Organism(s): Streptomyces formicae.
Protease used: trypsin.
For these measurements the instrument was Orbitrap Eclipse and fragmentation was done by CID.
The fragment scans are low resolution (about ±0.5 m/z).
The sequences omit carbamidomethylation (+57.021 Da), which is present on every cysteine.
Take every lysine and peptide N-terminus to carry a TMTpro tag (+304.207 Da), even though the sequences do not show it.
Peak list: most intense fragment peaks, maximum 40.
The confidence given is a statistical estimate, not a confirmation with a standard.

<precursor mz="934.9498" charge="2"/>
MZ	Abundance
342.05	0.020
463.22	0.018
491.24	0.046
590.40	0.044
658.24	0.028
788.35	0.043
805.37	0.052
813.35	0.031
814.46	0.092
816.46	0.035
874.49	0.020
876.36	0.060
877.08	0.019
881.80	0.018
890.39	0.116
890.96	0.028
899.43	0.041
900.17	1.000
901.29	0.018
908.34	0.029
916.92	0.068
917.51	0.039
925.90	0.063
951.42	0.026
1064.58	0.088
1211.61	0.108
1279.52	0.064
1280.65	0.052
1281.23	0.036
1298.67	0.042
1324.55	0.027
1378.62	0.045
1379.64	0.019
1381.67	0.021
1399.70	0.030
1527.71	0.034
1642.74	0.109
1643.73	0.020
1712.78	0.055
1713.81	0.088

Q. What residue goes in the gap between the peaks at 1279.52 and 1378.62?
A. Peak-to-peak difference 99.10; matches valine (V), residue mass 99.07.

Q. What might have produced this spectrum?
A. WVSCNIFSTQDHA
Reliability: firm

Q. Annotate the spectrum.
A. {"b12++": 890.39, "b11": 1642.74, "b7": 1211.61, "b6": 1064.58, "y11": 1279.52, "precursor-H2O++": 925.90, "y7": 805.37, "b1": 491.24, "y12": 1378.62, "b2": 590.40, "y7-NH3": 788.35, "b8": 1298.67, "b10": 1527.71, "b9": 1399.70, "y6": 658.24, "b5": 951.42, "b9-H2O": 1381.67, "y3": 342.05, "b11 isotope": 1643.73, "y12 isotope": 1379.64, "a1": 463.22}